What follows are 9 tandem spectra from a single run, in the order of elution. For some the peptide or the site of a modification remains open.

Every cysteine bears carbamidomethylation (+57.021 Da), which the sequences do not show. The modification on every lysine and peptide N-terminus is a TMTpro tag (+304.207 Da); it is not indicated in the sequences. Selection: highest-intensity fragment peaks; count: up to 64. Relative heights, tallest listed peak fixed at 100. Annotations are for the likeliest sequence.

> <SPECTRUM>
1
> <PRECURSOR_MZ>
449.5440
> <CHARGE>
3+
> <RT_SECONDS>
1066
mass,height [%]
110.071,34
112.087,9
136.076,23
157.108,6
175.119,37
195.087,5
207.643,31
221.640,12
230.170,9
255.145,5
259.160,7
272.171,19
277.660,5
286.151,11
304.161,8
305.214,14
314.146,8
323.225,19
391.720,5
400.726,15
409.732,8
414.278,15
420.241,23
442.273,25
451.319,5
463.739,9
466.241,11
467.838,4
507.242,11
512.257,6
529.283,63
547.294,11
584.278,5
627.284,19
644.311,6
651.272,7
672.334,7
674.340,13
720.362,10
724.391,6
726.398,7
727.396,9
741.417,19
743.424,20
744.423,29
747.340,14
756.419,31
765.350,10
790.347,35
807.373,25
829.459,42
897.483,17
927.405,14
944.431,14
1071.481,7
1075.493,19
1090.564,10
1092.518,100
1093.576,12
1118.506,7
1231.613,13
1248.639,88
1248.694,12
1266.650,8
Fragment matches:
- y1 +R, 175.119
- y2 +E, 304.161
- b1 +H, 442.273
- b1 2+, 221.640
- b3 +YD, 720.362
- y1-H2O, 157.108
- y2-H2O, 286.151
- y4-H3PO4, 529.283
- y5-H3PO4, 644.311
- y6-H3PO4, 807.373
- a1, 414.278
- imm(H), 110.071
- imm(R-NH3), 112.087
- imm(Y), 136.076
- tag ion, 305.214
Peptide call: HYDS[+79.9663]RER
Certainty: firm
Alternative assignments: n/a
Elemental formula: C47[13C]7H85N16[15N]2O20P; Organism: Mus musculus; Stretches of unproven order: Y2-D3, S4-R5

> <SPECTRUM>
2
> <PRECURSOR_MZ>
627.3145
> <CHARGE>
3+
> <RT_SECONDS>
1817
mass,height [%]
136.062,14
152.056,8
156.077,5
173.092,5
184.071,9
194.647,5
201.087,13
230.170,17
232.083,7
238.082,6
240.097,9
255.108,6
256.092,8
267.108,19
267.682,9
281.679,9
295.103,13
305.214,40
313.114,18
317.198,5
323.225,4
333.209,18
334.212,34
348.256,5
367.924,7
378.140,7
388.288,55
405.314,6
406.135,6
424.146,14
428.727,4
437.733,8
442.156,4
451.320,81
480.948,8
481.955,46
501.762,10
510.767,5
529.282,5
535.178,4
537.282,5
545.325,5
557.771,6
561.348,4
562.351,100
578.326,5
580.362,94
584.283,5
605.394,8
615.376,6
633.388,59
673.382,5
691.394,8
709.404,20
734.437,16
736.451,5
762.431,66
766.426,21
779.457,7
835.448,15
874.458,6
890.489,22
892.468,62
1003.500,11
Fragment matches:
- y1 +K, 451.320
- b3 +GLS, 562.351
- b4 +A, 633.388
- b6 +DS, 835.448
- b4-H2O, 615.376
- a4, 605.394
- tag ion, 305.214
Peptide call: GLSADSPASDGS[+79.9663]K
Certainty: tentative
Alternative assignments: GLSADSPAS[+79.9663]DGSK - speculative
Localization is not certain.
Organism: Mus musculus

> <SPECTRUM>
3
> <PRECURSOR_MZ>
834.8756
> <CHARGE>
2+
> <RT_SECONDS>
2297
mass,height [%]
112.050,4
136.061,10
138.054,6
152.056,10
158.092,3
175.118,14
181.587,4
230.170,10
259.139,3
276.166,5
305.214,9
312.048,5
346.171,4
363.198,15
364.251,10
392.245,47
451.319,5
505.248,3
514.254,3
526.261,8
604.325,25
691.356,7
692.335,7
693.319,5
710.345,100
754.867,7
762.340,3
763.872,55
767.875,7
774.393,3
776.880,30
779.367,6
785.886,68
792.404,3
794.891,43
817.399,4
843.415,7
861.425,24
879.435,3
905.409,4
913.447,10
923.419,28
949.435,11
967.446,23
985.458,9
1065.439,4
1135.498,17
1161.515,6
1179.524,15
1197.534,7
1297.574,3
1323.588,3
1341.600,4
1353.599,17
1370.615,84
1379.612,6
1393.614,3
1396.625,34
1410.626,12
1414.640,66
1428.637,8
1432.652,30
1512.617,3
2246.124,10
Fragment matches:
- y1 +R, 175.118
- y2 +T, 276.166
- y3 +S, 363.198
- y4 +Y, 526.261
- y6 +PS, 710.345
- b1 +S, 392.245
- b3 +PD, 604.325
- b4 +S, 691.356
- b5 +T, 792.404
- y1-NH3, 158.092
- y2-NH3, 259.139
- y3-NH3, 346.171
- y6-H2O, 692.335
- y6-NH3, 693.319
- y7-H3PO4, 779.367
- y9-H3PO4, 967.446
- y11-H3PO4, 1179.524
- b5-H2O, 774.393
- b6-H3PO4, 861.425
- a1, 364.251
- p-H3PO4 2+, 785.886
- tag ion, 305.214
Peptide call: SPDSTS[+79.9663]PSYSTR
Certainty: firm
Alternative assignments: n/a
Elemental formula: C60[13C]7H107N16[15N]2O29P; Organism: Mus musculus; Stretches of unproven order: P2-D3, P7-S8

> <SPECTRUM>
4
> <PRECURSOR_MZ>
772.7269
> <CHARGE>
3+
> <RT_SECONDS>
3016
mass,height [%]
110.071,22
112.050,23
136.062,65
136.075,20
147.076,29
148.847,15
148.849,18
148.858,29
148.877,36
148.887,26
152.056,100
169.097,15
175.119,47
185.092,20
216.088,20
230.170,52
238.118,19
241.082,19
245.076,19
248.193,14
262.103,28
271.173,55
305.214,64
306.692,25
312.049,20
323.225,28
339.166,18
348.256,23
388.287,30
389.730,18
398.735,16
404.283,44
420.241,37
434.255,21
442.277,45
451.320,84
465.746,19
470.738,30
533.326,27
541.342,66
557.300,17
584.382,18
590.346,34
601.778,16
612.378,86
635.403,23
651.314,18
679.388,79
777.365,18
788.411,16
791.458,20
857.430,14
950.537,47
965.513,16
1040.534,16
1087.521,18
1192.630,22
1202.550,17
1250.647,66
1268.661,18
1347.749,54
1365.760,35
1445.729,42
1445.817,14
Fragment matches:
- y1 +R, 175.119
- y4 +PVA, 442.277
- y7 +PAS[+79.9663], 777.365
- b1 +V, 404.283
- b2 +H, 541.342
- b2 2+, 271.173
- b3 +A, 612.378
- b3 2+, 306.692
- b5 2+ +PS, 398.735
- b6 2+ +A, 434.255
- y7-H3PO4, 679.388
- y10-H3PO4, 965.513
- y13-H3PO4, 1250.647
- b5-H2O 2+, 389.730
- b7-H2O, 950.537
- a3, 584.382
- imm(H), 110.071
- tag ion, 305.214
Peptide call: VHAPSATPSTSAQPAS[+79.9663]PVAR
Certainty: firm
Alternative assignments: n/a
Elemental formula: C90[13C]7H160N27[15N]2O34P; Organism: Mus musculus; Stretches of unproven order: P4-S5, T7-Q13, P14-S16, P17-A19

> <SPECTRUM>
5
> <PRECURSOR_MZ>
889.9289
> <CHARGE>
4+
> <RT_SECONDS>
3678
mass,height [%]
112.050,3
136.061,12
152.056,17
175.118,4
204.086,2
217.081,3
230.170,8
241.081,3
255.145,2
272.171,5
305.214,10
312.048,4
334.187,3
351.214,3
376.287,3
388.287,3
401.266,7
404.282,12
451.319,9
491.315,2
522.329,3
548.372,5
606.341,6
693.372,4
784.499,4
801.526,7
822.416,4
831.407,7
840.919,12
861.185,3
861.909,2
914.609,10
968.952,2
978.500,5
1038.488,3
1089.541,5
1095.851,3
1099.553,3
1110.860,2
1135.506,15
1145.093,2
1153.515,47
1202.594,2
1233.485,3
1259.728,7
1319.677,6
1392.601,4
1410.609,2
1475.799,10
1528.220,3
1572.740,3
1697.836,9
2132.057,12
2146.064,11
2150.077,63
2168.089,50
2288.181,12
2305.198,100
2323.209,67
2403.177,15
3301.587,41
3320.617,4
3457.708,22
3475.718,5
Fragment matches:
- y1 +R, 175.118
- y2 +P, 272.171
- y4 +PK, 801.526
- y4 2+, 401.266
- y5 +L, 914.609
- y6 2+ +E, 522.329
- y8 +SE, 1259.728
- y10 +SE, 1475.799
- y18 2+, 1202.594
- b1 +V, 404.282
- b2 +S, 491.315
- b3 +D, 606.341
- b4 +S, 693.372
- b5 +E, 822.416
- b7 +SE, 1038.488
- b8 +D, 1153.515
- b24 3+, 1095.851
- y2-NH3, 255.145
- y4-NH3, 784.499
- y15-H3PO4 2+, 978.500
- y25-H3PO4 2+, 1528.220
- b8-H2O, 1135.506
- a1, 376.287
- int(PPR), 351.214
- tag ion, 305.214
Peptide call: VSDSESEDPPRPQAS[+79.9663]DSESEELPKPR
Certainty: good
Alternative assignments: n/a
Elemental formula: C133[13C]14H237N36[15N]4O59P; Organism: Mus musculus; Stretches of unproven order: S6-E7, P9-D16, S17-E18, S19-E20, P23-K24

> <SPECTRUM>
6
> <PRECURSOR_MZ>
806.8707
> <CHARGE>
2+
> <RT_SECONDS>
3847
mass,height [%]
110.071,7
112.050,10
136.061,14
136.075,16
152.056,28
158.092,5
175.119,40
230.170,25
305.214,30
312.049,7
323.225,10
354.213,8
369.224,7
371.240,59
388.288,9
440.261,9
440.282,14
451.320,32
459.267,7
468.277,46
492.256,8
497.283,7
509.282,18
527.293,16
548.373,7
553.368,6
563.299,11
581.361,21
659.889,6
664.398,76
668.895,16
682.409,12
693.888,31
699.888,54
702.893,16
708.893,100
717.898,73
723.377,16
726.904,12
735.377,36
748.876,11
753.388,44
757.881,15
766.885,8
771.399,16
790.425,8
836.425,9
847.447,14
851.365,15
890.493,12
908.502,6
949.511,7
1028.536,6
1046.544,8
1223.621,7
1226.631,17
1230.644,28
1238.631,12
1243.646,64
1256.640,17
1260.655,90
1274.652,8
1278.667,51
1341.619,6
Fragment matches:
- y1 +R, 175.119
- y3 +PV, 371.240
- y7, 851.365
- b1 +Y, 468.277
- b2 +I, 581.361
- y1-NH3, 158.092
- y3-NH3, 354.213
- y4-H3PO4, 440.261
- y5-H3PO4, 527.293
- y7-H3PO4, 753.388
- b3-H3PO4, 664.398
- b5-H3PO4, 890.493
- a1, 440.282
- a2, 553.368
- p-H3PO4 2+, 757.881
- imm(Y), 136.075
- tag ion, 305.214
Peptide call: YIT[+79.9663]PESS[+79.9663]PVR
Certainty: good
Alternative assignments: n/a
Elemental formula: C59[13C]7H108N14[15N]2O26P2; Organism: Mus musculus; Stretches of unproven order: P4-S7, P8-V9

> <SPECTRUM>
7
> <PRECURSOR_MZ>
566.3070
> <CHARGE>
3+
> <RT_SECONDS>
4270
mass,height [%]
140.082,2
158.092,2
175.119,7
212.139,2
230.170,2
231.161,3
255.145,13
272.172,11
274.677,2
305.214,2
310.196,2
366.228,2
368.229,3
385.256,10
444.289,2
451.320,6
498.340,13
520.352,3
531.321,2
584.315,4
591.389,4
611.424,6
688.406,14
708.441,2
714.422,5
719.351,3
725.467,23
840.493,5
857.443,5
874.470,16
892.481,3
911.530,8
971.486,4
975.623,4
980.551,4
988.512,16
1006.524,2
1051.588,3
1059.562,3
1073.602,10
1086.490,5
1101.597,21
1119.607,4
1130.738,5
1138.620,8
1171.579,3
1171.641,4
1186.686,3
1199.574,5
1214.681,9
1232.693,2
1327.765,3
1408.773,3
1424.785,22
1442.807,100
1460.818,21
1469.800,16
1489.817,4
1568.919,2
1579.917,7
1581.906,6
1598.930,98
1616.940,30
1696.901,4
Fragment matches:
- y1 +R, 175.119
- y2 +P, 272.172
- y3 +L, 385.256
- y4 +I, 498.340
- y5 +L, 611.424
- y6 +N, 725.467
- y7 +D, 840.493
- y8 +A, 911.530
- b1 2+ +R, 231.161
- b2 2+ +S, 274.677
- b3 2+ +A, 310.196
- b7, 1086.490
- b8 +L, 1199.574
- y1-NH3, 158.092
- y2-NH3, 255.145
- y3-NH3, 368.229
- y6-NH3, 708.441
- y9-H3PO4, 980.551
- y10-H3PO4, 1051.588
- y11-H3PO4, 1138.620
- b2-NH3, 531.321
- b4-H3PO4, 688.406
- b6-H3PO4, 874.470
- b7-H3PO4, 988.512
- b8-H3PO4, 1101.597
- b9-H3PO4, 1214.681
- b10-H3PO4, 1327.765
- a2, 520.352
- a3, 591.389
- a8, 1171.579
- p, 1696.901
- tag ion, 305.214
Peptide call: RSAS[+79.9663]ADNLILPR
Certainty: firm
Alternative assignments: n/a
Elemental formula: C63[13C]7H123N20[15N]2O24P; Organism: Mus musculus; Stretches of unproven order: none

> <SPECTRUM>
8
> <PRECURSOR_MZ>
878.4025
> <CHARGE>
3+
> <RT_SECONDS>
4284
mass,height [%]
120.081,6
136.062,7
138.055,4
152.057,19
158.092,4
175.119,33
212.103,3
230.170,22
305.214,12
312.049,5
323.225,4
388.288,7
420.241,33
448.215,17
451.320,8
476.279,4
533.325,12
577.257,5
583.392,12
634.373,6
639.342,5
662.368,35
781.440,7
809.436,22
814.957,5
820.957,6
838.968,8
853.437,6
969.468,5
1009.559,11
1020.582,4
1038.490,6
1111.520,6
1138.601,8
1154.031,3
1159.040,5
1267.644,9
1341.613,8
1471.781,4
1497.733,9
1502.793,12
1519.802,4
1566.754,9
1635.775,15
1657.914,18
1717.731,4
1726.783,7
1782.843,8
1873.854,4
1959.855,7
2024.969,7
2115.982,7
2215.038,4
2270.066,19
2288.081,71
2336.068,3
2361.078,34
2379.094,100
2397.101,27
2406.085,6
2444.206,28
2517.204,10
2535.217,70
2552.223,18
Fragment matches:
- y1 +R, 175.119
- y4 +TGD, 448.215
- y5 +E, 577.257
- y6 +K, 1009.559
- y7 +E, 1138.601
- y8 +E, 1267.644
- y10 +TE, 1497.733
- b1 +D, 420.241
- b2 +L, 533.325
- b3 +E, 662.368
- b4 +F, 809.436
- b5 +C, 969.468
- y1-NH3, 158.092
- y11-H3PO4, 1566.754
- y12-H3PO4, 1726.783
- y13-H3PO4, 1873.854
- y15-H3PO4, 2115.982
- b6-H3PO4, 1038.490
- a3, 634.373
- a4, 781.440
- imm(F), 120.081
- tag ion, 305.214
Peptide call: DLEFCS[+79.9663]TEEEKETGDR
Certainty: firm
Alternative assignments: n/a
Elemental formula: C94[13C]14H172N23[15N]4O44PS; Organism: Mus musculus; Stretches of unproven order: T7-E8, T13-D15

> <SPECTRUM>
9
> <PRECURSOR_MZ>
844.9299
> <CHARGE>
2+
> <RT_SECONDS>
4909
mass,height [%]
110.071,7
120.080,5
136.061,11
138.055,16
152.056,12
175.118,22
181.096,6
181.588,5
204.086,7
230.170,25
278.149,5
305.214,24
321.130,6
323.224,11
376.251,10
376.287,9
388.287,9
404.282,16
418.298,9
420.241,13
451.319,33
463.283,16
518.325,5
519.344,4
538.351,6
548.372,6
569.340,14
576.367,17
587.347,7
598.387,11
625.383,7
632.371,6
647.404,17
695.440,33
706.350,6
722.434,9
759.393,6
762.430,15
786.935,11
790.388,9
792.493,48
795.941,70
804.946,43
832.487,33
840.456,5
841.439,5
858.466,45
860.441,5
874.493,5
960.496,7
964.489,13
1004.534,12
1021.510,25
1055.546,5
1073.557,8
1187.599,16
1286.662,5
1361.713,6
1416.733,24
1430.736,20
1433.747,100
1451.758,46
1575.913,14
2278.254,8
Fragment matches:
- y1 +R, 175.118
- y6, 632.371
- y8 +TV, 832.487
- y10 +GD, 1004.534
- b1 +V, 404.282
- b2 +N, 518.325
- y11-H3PO4, 1073.557
- y12-H3PO4, 1187.599
- b3-H3PO4, 587.347
- b5-H3PO4, 759.393
- b6-H3PO4, 860.441
- a1, 376.287
- p-H3PO4 2+, 795.941
- tag ion, 305.214
Peptide call: VNS[+79.9663]GDTVGSSLLR
Certainty: firm
Alternative assignments: n/a
Elemental formula: C61[13C]7H119N18[15N]2O27P; Organism: Mus musculus; Stretches of unproven order: G4-D5, T6-V7, G8-L12

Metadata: The analysed material came from Mus musculus. Sample conditions: material: chondrocytes; extract: phosphopeptide enriched (Fe-NTA); fraction: 07. Proteolysis was carried out with trypsin. Tandem mass spectra were obtained on Orbitrap Fusion Lumos.